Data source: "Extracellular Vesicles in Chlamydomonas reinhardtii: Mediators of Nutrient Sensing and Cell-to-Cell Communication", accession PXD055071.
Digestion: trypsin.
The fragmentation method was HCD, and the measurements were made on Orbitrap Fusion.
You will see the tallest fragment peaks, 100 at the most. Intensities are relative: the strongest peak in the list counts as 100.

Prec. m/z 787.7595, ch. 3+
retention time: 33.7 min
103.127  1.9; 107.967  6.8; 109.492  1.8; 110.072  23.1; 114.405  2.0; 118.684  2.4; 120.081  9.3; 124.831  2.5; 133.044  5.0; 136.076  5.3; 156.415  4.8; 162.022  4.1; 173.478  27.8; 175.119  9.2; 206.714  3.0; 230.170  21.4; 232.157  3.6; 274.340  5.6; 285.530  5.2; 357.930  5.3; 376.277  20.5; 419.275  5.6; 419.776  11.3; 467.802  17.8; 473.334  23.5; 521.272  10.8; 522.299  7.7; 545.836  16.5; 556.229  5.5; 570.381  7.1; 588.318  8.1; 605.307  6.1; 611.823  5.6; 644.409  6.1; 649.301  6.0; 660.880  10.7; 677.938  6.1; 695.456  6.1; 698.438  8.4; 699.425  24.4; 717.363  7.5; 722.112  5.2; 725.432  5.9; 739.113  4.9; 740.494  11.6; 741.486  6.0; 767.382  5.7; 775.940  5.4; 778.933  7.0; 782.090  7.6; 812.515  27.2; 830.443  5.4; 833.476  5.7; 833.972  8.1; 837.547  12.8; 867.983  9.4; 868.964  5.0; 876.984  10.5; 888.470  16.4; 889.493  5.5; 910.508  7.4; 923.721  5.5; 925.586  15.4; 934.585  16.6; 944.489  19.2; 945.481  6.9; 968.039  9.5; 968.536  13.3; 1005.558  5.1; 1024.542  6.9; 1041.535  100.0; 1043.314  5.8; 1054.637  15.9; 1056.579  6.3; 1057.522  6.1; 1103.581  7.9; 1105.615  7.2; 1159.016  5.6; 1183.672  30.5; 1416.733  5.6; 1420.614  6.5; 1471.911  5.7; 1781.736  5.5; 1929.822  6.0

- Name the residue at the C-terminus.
  Arginine, written R.

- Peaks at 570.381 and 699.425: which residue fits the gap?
  Here the gap is 129.044, a match for glutamate (E) with its residue mass of 129.043.

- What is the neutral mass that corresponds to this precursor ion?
  In daltons, 2360.257, from (m/z − 1.00728) × 3.

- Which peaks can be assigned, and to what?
  175.119 → y1 +R
588.318 → y5
717.363 → y6 +E
830.443 → y7 +L
944.489 → y9 +GG
1041.535 → y10 +P
521.272 → y10^2+
570.381 → b3 +[TMT6plex]-NLL
699.425 → b4 +E
812.515 → b5 +I
925.586 → b6 +L
1054.637 → b7 +E
1183.672 → b8 +E
660.880 → b9^2+ +H
782.090 → p-NH3^3+
110.072 → Imm-H
230.170 → whole tag

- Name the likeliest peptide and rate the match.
  [TMT6plex]-NLLEILEEHPGGLEGEQVR
ID confidence: 99%

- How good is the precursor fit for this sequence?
  From the calculated m/z, 787.7586, an error of +1.2 ppm follows.

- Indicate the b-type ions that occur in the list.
  b3, b4, b5, b6, b7, b8 and b9.